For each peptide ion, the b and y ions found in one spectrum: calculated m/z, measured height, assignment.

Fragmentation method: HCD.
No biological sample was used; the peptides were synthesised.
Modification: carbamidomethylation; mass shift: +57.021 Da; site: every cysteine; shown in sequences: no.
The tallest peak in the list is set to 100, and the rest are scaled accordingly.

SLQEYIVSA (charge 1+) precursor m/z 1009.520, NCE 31
177.0870, 4 y2
201.1234, 24 b2
276.1554, 4 y3
329.1819, 51 b3
458.2245, 100 b4
621.2878, 55 b5
734.3719, 15 b6
833.4404, 2 b7
920.4724, 1 b8

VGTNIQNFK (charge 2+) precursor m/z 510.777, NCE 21
147.1128, 12 y1
157.0972, 24 b2
258.1448, 18 b3
294.1812, 15 y2
372.1878, 13 b4
382.2085, 3 y6++
408.2242, 31 y3
432.7323, 71 y7++
461.2431, 19 y8++
485.2718, 25 b5
536.2827, 100 y4
613.3304, 7 b6
649.3668, 44 y5
727.3734, 4 b7
763.4097, 52 y6
864.4574, 35 y7
874.4418, 5 b8
921.4789, 80 y8

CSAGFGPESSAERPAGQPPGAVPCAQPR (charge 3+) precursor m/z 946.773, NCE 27
175.1190, 1 y1
248.0699, 11 b2
272.1717, 2 y2
319.1071, 14 b3
364.6790, 4 y6++
376.1285, 14 b4
400.2303, 1 y3
471.2674, 1 y4
523.1970, 12 b5
526.7689, 4 y10++
575.2953, 100 y11++
580.2184, 6 b6
631.2980, 1 y5
639.3246, 1 y12++
668.7830, 2 b13++
717.3093, 1 b14++
728.3508, 20 y6
751.8802, 5 y15++
781.3386, 1 b16++
806.3138, 2 b8
827.4193, 4 y7
829.9308, 8 y16++
845.3679, 14 b17++
893.3458, 1 b9
898.4564, 1 y8
929.9707, 8 y18++
955.4778, 3 y9
973.4867, 15 y19++
1006.4500, 1 b21++
1017.0027, 19 y20++
1052.5305, 16 y10
1055.9841, 3 b22++
1081.5240, 3 y21++
1130.0504, 54 y22++
1149.5834, 27 y11
1158.5612, 99 y23++
1180.4575, 1 b12
1232.0953, 19 y24++
1260.6061, 29 y25++
1296.1246, 10 y26++
1334.6633, 2 y13
1336.5586, 3 b13
1339.6406, 1 y27++
1502.7533, 1 y15
1504.6486, 1 b15
1561.6699, 1 b16
1689.7285, 14 b17

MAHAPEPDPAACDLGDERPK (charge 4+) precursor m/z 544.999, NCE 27
147.1128, 2 y1
244.1656, 2 y2
254.6205, 1 b5++
265.1583, 3 y4++
319.1418, 5 b6++
322.6718, 1 y5++
340.1438, 7 b3
351.1825, 2 y6++
367.6682, 5 b7++
400.2667, 2 y3
407.7245, 5 y7++
411.1809, 23 b4
425.1816, 10 b8++
443.5470, 45 y12+++
473.7080, 1 b9++
508.2337, 4 b5
509.2266, 3 b10++
514.2402, 13 y14+++
529.3093, 8 y4
580.7719, 14 y10++
616.2904, 12 y11++
637.2762, 39 b6
664.8168, 100 y12++
682.2739, 1 b13++
682.6497, 1 y19+++
701.3577, 13 y6
722.3303, 8 y13++
770.8566, 11 y14++
814.4418, 4 y7
849.3560, 13 b8
929.4687, 4 y8
1089.4994, 3 y9
1160.5365, 2 y10

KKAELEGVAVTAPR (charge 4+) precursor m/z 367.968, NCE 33
129.1022, 31 b2++
136.5895, 3 y2++
172.1080, 1 y3++
175.1190, 35 y1
222.6319, 3 y4++
257.1972, 2 b2
272.1717, 50 y2
285.6841, 1 b5++
328.2343, 2 b3
343.2088, 32 y3
357.2189, 1 y7++
378.7162, 6 b7++
385.7296, 1 y8++
428.2504, 7 b8++
432.2504, 1 b13+++
444.2565, 100 y4
457.2769, 4 b4
463.7689, 3 b9++
543.3250, 10 y5
570.3610, 4 b5
614.3621, 2 y6
699.4036, 4 b6
756.4250, 13 b7
770.4519, 2 y8
855.4935, 7 b8
926.5306, 4 b9

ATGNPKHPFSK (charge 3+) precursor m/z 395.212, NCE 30
147.1128, 19 y1
173.0921, 18 b2
234.1448, 35 y2
239.6366, 15 y4++
381.2133, 18 y3
420.7400, 41 y7++
478.2660, 100 y4
506.2722, 45 y9++
556.7960, 18 y10++
615.3250, 42 y5
840.4727, 41 y7